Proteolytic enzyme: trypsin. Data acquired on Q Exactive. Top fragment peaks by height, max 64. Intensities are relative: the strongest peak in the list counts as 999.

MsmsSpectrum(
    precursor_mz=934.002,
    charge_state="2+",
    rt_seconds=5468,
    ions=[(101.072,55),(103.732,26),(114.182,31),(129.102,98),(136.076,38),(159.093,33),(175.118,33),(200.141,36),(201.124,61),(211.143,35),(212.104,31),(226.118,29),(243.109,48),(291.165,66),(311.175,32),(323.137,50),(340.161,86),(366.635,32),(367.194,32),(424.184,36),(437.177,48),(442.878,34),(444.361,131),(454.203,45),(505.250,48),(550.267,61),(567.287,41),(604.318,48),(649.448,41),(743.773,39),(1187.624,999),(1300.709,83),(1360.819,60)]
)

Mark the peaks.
{"175.118": "y1 +R", "505.250": "y5", "604.318": "y6 +V", "1187.624": "y11", "1300.709": "y12 +L", "212.104": "b2 +NP", "340.161": "b3 +Q", "454.203": "b4 +N", "567.287": "b5 +L", "323.137": "b3-NH3", "437.177": "b4-NH3", "211.143": "LP internal", "226.118": "PQ internal", "243.109": "QN internal", "101.072": "imm. Q"}

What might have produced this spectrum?
NPQNLLPIIMEVAAGMR (very strong)

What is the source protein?
UDP-glucose 4-epimerase (HMPREF9195_00895, A0AA87TFC4, Treponema medium), residues 185 to 201.

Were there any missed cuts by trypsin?
No missed sites.